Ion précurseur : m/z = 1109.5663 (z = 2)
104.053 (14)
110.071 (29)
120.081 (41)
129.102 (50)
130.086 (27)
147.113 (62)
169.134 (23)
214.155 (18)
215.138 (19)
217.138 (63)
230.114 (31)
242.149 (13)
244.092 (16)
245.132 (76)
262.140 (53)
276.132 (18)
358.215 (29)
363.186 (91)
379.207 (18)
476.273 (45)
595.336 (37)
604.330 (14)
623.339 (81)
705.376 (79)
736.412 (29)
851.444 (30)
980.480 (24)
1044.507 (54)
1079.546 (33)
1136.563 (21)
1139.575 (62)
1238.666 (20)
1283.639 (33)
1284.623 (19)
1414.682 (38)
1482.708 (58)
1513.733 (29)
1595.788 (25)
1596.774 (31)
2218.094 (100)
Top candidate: IMIAGHLDEVGFMVTQITDK, 99%
Modifications: none; Molecular formula: C98H160N24O30S2; Precursor mass error: +0.3 ppm; Bond coverage: 16 of 19; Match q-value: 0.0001; Protein: Putative aminopeptidase YsdC (ysdC, P94521); Position in protein: 63-82; Protein's organism: Bacillus subtilis
Assignments: 104.053 (M immonium) | 110.071 (H immonium) | 120.081 (F immonium) | 129.102 (y1-H2O) | 130.086 (y1-NH3) | 147.113 (y1) | 214.155 (int. QI-CO) | 215.138 (int. IT) | 217.138 (a2) | 230.114 (int. TQ) | 242.149 (int. QI) | 245.132 (b2) | 262.140 (y2) | 358.215 (b3) | 363.186 (y3) | 379.207 (int. IAGH) | 476.273 (y4) | 595.336 (a6) | 604.330 (y5) | 623.339 (b6) | 705.376 (y6) | 736.412 (b7) | 851.444 (b8) | 980.480 (b9) | 1044.507 (y19-NH3 2+) | 1079.546 (b10) | 1136.563 (b11) | 1139.575 (y10) | 1238.666 (y11) | 1283.639 (b12) | 1414.682 (b13) | 1482.708 (y13) | 1513.733 (b14) | 1595.788 (y14) | 1596.774 (b15-H2O)

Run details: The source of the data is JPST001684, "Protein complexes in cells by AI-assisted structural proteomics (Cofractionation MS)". Species of origin: Bacillus subtilis subsp. subtilis str. 168. Conditions of this sample: strain: 168. Protease: trypsin. Spectra were acquired on Q Exactive.